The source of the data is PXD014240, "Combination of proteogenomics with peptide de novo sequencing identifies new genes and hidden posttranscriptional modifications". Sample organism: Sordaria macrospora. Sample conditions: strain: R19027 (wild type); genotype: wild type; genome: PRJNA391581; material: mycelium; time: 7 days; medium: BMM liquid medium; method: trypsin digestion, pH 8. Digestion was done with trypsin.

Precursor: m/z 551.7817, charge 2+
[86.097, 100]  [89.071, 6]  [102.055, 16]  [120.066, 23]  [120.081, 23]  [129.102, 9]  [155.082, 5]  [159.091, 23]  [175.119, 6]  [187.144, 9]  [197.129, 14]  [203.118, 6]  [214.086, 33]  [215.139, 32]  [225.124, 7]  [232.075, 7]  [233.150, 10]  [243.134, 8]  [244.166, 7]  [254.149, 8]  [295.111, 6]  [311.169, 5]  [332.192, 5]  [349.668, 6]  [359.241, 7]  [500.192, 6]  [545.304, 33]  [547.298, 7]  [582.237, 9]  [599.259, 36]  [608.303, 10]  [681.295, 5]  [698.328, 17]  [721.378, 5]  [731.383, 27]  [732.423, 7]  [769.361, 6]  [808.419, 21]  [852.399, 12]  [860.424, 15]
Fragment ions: y(1) (175.119); y(3) (359.241); y(5) (545.304); y(6) (731.383); y(7) (860.424); b(2) (243.134); b(2)-H2O (225.124); a(1) (102.055); a(2) (215.139); Imm-L/I (86.097); Imm-W (159.091)
First choice: ELEWGEIAR
Est. probability: 99%
Modified residues: none
Molecular formula: C49H75N13O16
Calculated mass: 1101.5455 Da
Matched intensity: 46%
Cleavages seen: 5 of 8
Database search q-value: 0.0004
Protein: Protein-tyrosine-phosphatase (SMACR_08874, A0A8S8ZGP9)
Location: 690-698
Observed mass: 1101.549 Da
Residues whose order the peaks leave open: E1-L2, G5-E6, I7-A8